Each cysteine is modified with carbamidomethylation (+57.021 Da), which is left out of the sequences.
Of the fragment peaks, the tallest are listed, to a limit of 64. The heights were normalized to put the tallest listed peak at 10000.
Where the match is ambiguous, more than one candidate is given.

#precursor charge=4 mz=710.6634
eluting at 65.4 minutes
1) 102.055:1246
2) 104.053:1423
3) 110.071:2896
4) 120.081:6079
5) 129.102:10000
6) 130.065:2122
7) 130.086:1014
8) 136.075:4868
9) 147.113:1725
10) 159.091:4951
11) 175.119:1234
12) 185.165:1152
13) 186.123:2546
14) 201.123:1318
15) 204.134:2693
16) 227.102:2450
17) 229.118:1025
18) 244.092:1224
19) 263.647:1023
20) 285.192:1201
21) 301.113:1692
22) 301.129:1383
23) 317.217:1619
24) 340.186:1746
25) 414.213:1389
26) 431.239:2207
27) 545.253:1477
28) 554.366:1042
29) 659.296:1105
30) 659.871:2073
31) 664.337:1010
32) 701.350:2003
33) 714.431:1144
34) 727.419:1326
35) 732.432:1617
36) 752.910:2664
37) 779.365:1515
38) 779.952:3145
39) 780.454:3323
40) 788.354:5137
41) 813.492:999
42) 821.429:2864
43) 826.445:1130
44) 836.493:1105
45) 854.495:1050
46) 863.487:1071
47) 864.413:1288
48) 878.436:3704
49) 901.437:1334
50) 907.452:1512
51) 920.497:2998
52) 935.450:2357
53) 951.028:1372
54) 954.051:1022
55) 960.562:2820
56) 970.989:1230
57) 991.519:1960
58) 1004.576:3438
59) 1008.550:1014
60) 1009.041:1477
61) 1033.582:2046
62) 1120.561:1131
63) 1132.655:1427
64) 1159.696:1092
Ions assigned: y1 147.113, y3 431.239, y6 821.429, y7 920.497, y8 1033.582, y9 1132.655, b2 186.123, b3 285.192, b6 554.366, b14 2+ 732.432, b16 2+ 854.495, b18 2+ 960.562, y1-H2O 129.102, y1-NH3 130.086, y3-NH3 414.213, b15-NH3 2+ 780.454, immonium M 104.053, immonium H 110.071, immonium F 120.081, immonium Y 136.075
Suggested sequence: GKVVGLIQDLKPNTIMVLVNYIHFK [90%]
Mods: none | Precursor mass error: +1.8 ppm | Intensity explained: 41% | Bonds covered: 10 of 24 | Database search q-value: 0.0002 | Species: Homo sapiens | Neutral mass: 2838.624 Da
Likely co-fragmented peptide: HYLMWGLSSDFWGEKPNLSYIIGK (4+), giving y2 204.134, b2 301.129, y3 317.217, b4 545.253, b6 788.354, b7 901.437, y9 1004.576

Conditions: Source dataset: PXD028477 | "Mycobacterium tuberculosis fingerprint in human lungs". Species in the dataset: Homo sapiens and Mycobacterium tuberculosis H37Rv. Sample conditions: material: exhaled breath condensate; extract: total protein, trypsin digest. Digested with trypsin. Acquisition was done on Q Exactive HF-X.